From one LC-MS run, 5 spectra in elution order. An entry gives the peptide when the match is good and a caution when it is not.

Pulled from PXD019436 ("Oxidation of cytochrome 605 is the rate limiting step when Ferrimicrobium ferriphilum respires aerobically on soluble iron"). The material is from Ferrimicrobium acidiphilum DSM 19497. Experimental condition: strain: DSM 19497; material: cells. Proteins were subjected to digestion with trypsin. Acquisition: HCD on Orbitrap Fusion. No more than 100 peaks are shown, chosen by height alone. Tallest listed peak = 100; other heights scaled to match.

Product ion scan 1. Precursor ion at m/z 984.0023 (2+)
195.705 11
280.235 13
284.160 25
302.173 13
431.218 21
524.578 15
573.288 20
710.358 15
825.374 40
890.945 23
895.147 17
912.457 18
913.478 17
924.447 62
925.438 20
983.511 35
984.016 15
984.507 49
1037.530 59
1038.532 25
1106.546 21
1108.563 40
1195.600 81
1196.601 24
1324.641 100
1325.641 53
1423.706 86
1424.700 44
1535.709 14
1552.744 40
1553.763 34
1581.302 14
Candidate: ISTLEVESALVDHPSVAEA, 99%
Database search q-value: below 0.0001
Order not shown by the fragments: I1-T3, P14-A19
Fragment annotation: 1324.641 (y13); 1423.706 (y14); 1195.600 (y12); 924.447 (y9); 1037.530 (y10); 1325.641 (y13+i); 1424.700 (y14+i); 825.374 (y8); 1108.563 (y11); 1552.744 (y15); 1038.532 (y10+i); 284.160 (b3-18); 1196.601 (y12+i); 431.218 (internal STLE); 573.288 (y6); 912.457 (b9-18); 710.358 (y7); 302.173 (b3)

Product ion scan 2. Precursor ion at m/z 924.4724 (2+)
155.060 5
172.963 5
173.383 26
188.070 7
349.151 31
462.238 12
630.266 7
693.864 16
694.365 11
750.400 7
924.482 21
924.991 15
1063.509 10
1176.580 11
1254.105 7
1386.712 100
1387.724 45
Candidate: YGQIPLLSQ[+0.9840]Q[+0.9840]IEEATR, 80%
Fragment annotation: 1386.712 (y12); 1387.724 (y12+i); 349.151 (b3); 924.482 (parent^2); 693.864 (y12^2); 924.991 (parent^2+i); 462.238 (b4); 694.365 (y12^2+i); 1176.580 (y10); 1063.509 (y9); 750.400 (y13^2)

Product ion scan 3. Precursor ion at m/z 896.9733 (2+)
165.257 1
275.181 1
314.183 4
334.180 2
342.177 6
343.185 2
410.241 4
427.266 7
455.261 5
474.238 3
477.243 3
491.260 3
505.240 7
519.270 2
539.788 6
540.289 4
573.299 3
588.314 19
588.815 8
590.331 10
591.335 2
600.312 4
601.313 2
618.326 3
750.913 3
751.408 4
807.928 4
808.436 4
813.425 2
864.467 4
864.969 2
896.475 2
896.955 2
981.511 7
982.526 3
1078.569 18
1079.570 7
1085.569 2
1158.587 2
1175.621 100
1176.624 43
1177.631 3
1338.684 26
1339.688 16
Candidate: IGAGGVYPPPAGYFASLR, 90%
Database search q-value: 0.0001
Order not shown by the fragments: I1-V6, P10-A11, G12-R18
Fragment annotation: 1175.621 (y11); 1176.624 (y11+i); 1338.684 (y12); 588.314 (y11^2); 1078.569 (y10); 1339.688 (y12+i); 590.331 (a7); 588.815 (y11^2+i); 427.266 (a6); 981.511 (y9); 1079.570 (y10+i); 539.788 (y10^2); 455.261 (b6); 600.312 (b7-18); 540.289 (y10^2+i); 618.326 (b7); 1177.631 (y11+2i); 491.260 (y9^2); 1158.587 (y11-17); 591.335 (a7+i); 601.313 (b7-18+i); 813.425 (y7)

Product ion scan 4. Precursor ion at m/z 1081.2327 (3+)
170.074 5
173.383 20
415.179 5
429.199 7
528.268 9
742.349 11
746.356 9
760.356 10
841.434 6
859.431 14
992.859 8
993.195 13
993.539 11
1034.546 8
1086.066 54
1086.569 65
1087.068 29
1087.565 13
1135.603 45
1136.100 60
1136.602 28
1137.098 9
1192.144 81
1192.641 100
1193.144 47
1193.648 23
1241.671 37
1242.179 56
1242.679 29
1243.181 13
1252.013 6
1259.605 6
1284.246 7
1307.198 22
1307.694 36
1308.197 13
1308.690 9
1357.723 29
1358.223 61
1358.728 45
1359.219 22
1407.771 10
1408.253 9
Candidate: IADEVTMVIVPDLVTAATRPDGTIDLAMWK, 90%
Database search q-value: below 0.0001
Order not shown by the fragments: I1-E4, P11-D21, G22-K30
Fragment annotation: 1192.641 (y22^2+i); 1192.144 (y22^2); 1086.569 (y20^2+i); 1358.223 (y25^2+i); 1136.100 (y21^2+i); 1242.179 (y23^2+i); 1086.066 (y20^2); 1193.144 (y22^2+2i); 1358.728 (y25^2+2i); 1135.603 (y21^2); 1241.671 (y23^2); 1307.694 (y24^2+i); 1242.679 (y23^2+2i); 1357.723 (y25^2); 1087.068 (y20^2+2i); 1136.602 (y21^2+2i); 1193.648 (y22^2+3i); 1307.198 (y24^2); 1359.219 (y25^2+3i); 859.431 (b8); 1087.565 (y20^2+3i); 1243.181 (y23^2+3i); 1308.197 (y24^2+2i); 742.349 (b7-18); 760.356 (b7); 528.268 (b5); 1137.098 (y21^2+3i); 746.356 (y6-17); 1308.690 (y24^2+3i); 1034.546 (y9); 429.199 (b4)

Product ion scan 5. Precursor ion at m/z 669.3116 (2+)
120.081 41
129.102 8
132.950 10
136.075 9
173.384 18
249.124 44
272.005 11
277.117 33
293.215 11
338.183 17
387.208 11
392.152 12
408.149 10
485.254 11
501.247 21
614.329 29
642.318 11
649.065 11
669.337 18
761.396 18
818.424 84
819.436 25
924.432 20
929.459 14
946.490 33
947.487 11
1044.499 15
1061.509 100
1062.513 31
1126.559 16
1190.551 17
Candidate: FEDQGFLYYR, 99%
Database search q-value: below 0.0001
Order not shown by the fragments: Y9-R10
Fragment annotation: 1061.509 (y8); 818.424 (y6); 249.124 (a2); 120.081 (immonium F); 946.490 (y7); 277.117 (b2); 1062.513 (y8+i); 614.329 (y4); 501.247 (y3); 761.396 (y5); 338.183 (y2); 1190.551 (y9); 1044.499 (y8-17); 929.459 (y7-17); 392.152 (b3); 947.487 (y7+i); 136.075 (immonium Y)